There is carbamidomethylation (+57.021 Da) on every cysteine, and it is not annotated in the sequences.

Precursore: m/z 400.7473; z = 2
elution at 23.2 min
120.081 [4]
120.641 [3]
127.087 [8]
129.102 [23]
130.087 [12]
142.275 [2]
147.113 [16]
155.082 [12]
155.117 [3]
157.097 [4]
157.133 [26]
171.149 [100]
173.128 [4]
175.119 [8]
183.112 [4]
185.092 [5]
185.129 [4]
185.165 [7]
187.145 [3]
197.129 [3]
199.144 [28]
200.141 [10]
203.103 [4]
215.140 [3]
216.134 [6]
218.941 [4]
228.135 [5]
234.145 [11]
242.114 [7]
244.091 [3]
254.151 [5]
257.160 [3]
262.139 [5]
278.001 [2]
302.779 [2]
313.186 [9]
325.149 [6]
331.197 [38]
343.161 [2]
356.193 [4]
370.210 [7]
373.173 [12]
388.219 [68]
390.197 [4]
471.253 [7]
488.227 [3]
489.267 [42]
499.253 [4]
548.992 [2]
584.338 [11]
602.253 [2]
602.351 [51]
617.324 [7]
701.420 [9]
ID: VVLTGPSK [very strong, 99%]
Mods: none | Error: -0.4 ppm | Share of listed intensity explained: 76% | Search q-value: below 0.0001 | Protein's organism: Proteus mirabilis | Neutral mass: 799.480 Da
Labelled peaks:
* 127.087 = int GP-28
* 129.102 = y1-18
* 130.087 = y1-17
* 147.113 = y1
* 155.082 = int GP
* 157.097 = int PS-28
* 171.149 = a2
* 185.092 = int PS
* 187.145 = int LT-28
* 197.129 = int LT-18
* 199.144 = b2
* 215.140 = int LT
* 216.134 = y2-18
* 234.145 = y2
* 242.114 = int GPS
* 313.186 = y3-18
* 331.197 = y3
* 343.161 = int TGPS
* 370.210 = y4-18
* 388.219 = y4
* 471.253 = y5-18
* 489.267 = y5
* 584.338 = y6-18
* 602.351 = y6
* 701.420 = y7

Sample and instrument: The study's record names Candida albicans and Proteus mirabilis HI4320. Recorded for this sample: strain: HI4320; medium: KBM cell culture medium; treatment: none (unconditioned medium); time: 5 h. The digest was prepared with trypsin. Acquisition instrument: Q Exactive HF.